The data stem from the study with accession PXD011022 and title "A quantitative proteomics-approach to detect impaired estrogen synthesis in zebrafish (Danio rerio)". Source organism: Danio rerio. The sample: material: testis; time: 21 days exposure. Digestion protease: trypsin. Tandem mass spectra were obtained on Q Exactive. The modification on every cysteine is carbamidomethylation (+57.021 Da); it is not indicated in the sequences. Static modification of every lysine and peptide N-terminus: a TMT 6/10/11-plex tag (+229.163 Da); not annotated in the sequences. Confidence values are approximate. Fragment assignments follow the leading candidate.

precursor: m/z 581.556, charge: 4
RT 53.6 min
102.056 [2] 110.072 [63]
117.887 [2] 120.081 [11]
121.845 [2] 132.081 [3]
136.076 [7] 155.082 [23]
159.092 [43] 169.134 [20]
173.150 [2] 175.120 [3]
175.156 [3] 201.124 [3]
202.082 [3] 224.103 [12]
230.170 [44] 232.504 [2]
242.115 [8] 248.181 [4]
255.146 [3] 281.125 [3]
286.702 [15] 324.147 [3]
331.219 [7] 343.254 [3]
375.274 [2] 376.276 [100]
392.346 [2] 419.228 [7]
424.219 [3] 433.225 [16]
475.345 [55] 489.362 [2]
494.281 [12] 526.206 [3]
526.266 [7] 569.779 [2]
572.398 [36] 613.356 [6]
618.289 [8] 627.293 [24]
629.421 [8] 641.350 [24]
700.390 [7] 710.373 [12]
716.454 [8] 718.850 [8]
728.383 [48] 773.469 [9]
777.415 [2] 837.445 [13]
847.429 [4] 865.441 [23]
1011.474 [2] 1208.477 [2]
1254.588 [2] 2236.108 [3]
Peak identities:
y1: 376.276
y2: 475.345
y3: 572.398
y3++: 286.702
y4: 629.421
y5: 716.454
y6: 773.469
b1: 331.219
b2: 494.281
b3: 641.350
b4: 728.383
b5: 865.441
b5++: 433.225
b6++: 526.266
b7++: 569.779
b8++: 627.293
b4-H2O: 710.373
b5-H2O: 847.429
b5-H2O++: 424.219
b8-H2O++: 618.289
a3: 613.356
a4: 700.390
a5: 837.445
int. PG: 155.082
int. LS: 201.124
int. GSG: 202.082
int. SPG-H2O: 224.103
int. SPG: 242.115
int. HW: 324.147
int. HWSD: 526.206
immonium H: 110.072
immonium F: 120.081
immonium Y: 136.076
immonium W: 159.092
cleaved tag: 230.170
ID: TYFSHWSDLSPGSGPVK
Reliability: confident, 99%
PTMs: only the fixed ones
Elemental formula: C102[13C]8H161N23[15N]2O30
Calculated monoisotopic mass: 2322.2050 Da
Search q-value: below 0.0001
Order not fixed by the main ion series: L9-P11